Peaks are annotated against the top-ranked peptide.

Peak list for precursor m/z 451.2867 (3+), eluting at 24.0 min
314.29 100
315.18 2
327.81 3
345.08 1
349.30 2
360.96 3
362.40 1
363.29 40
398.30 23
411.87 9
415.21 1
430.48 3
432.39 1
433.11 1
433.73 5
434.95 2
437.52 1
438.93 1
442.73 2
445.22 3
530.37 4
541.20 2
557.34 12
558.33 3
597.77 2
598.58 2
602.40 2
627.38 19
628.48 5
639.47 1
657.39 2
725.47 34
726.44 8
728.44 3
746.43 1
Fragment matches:
y4 2+ 314.29
b6 2+ 363.29
b6 725.47
y6 2+ or b2-NH3 398.30
y4 627.38
b4 557.34
b7 2+ 411.87
b6 isotope 726.44
y7 2+ 433.73
y4 isotope 628.48
y3 530.37
b4 isotope 558.33
b5 2+ 327.81
Matches: {"K[TMT6plex]GAAPAPPGK[TMT6plex]": "90%"}
Formula: C56[13C]8H108N14[15N]2O15 | Precursor mass error: -0.5 ppm | Share of listed intensity explained: 88%

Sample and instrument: Organism(s): Homo sapiens. Chemoproteomic target identification for a tau-aggregate clearing compound: SH-SY5Y cells were treated with photoaffinity/alkyne probe compounds with or without excess competitor compound, and probe-labelled proteins were enriched and quantified by TMT multiplexing. The study aims to find the protein targets (e.g. ER thioredoxin-domain proteins) that mediate tau aggregate clearance. Sample conditions: strain: SH-SY5Y; material: cell lysate; extract: streptavidin enrichment of probe-labelled proteins. Peptides were generated by digestion with trypsin. The mass spectrometer used was Orbitrap Fusion Lumos, with CID as the fragmentation method. MS2 resolution: low (0.5 m/z tolerance).